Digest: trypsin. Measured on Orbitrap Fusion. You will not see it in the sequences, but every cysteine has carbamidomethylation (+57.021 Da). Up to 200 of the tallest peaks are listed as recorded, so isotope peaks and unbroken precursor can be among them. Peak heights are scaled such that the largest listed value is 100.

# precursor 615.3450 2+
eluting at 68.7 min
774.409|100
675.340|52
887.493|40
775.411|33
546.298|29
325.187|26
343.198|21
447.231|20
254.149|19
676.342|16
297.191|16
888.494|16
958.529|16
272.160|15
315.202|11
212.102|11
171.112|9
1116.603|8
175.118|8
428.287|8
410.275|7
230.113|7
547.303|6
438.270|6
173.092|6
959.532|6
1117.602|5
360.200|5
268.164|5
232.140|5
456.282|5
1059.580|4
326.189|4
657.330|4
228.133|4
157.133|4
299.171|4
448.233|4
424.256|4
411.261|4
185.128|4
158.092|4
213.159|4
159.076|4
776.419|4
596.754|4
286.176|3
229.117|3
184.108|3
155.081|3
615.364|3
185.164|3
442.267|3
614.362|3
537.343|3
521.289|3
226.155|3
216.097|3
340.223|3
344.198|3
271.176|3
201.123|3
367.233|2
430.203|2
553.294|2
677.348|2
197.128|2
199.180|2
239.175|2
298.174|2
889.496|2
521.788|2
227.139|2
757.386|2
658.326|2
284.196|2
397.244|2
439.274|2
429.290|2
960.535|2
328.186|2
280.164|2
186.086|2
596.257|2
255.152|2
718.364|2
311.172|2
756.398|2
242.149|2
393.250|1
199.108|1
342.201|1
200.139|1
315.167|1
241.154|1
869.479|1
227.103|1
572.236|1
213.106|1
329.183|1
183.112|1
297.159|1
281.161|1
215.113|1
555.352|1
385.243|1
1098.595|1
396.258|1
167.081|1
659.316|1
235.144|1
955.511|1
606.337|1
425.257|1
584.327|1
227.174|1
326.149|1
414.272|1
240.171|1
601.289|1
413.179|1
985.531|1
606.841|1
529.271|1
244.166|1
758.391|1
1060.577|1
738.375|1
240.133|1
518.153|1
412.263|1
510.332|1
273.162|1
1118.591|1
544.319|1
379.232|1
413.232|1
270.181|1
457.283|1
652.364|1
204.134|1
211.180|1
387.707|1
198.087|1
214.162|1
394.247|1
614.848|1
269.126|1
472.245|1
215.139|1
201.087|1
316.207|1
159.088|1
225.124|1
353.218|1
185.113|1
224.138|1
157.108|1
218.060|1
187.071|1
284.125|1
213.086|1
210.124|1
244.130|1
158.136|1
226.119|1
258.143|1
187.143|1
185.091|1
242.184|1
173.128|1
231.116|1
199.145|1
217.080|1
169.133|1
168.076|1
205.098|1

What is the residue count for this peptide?
Length: 12 residues.

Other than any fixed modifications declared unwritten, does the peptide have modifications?
No.

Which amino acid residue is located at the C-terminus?
Arginine (R)

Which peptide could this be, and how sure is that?
- LGTAIVEVSQGR 0.99

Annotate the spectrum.
y(7) = 774.409; y(6) = 675.340; y(8) = 887.493; y(7) isotope = 775.411; y(5) = 546.298; b(4)-H2O = 325.187; b(4) = 343.198; y(4) = 447.231; b(3)-H2O = 254.149; y(6) isotope = 676.342; y(8) isotope = 888.494; y(9) = 958.529; b(3) = 272.160; a(4) = 315.202; int GTA-H2O = 212.102; b(2) = 171.112; y(11) = 1116.603; y(1) = 175.118; a(5) = 428.287; int GTA = 230.113; y(5) isotope = 547.303; b(5)-H2O = 438.270; int TA = 173.092; y(9) isotope = 959.532; y(11) isotope = 1117.602; y(3) = 360.200; int TAI-H2O = 268.164; y(2) = 232.140; b(5) = 456.282; y(10) = 1059.580; b(4)-H2O isotope = 326.189; y(6)-H2O = 657.330; int AI-CO = 157.133; y(4) isotope = 448.233; int AI = 185.128; y(1)-NH3 = 158.092; int IV = 213.159; int GT = 159.076; y(7) 2nd isotope = 776.419; int TAI = 286.176; int VE = 229.117; int TA-H2O = 155.081; int IV-CO = 185.164; b(6)-H2O = 537.343; y(10)-H2O^2 = 521.289; int SQ = 216.097; b(4) isotope = 344.198; int VE-CO = 201.123; y(4)-NH3 = 430.203; y(6) 2nd isotope = 677.348; y(8) 2nd isotope = 889.496; y(10)-H2O^2 isotope = 521.788; y(7)-NH3 = 757.386; int AIV = 284.196; b(5)-H2O isotope = 439.274; a(5) isotope = 429.290; y(9) 2nd isotope = 960.535; int VEV = 328.186; int QG = 186.086; b(3)-H2O isotope = 255.152; y(7)-H2O = 756.398; int IVE = 342.201; int VSQ = 315.167; y(8)-H2O = 869.479; int GTA-H2O isotope = 213.106; y(2)-NH3 = 215.113; b(6) = 555.352; int TAIV = 385.243; y(11)-H2O = 1098.595; prec-H2O^2 = 606.337; prec-H2O^2 isotope = 606.841; y(5)-NH3 = 529.271; a(3) = 244.166; y(7)-NH3 isotope = 758.391; y(10) isotope = 1060.577; b(3) isotope = 273.162; b(5) isotope = 457.283; y(7)^2 = 387.707; int SQ-H2O = 198.087; int IV isotope = 214.162; a(4) isotope = 316.207; y(1)-H2O = 157.108; int AI-CO isotope = 158.136; int GTA isotope = 231.116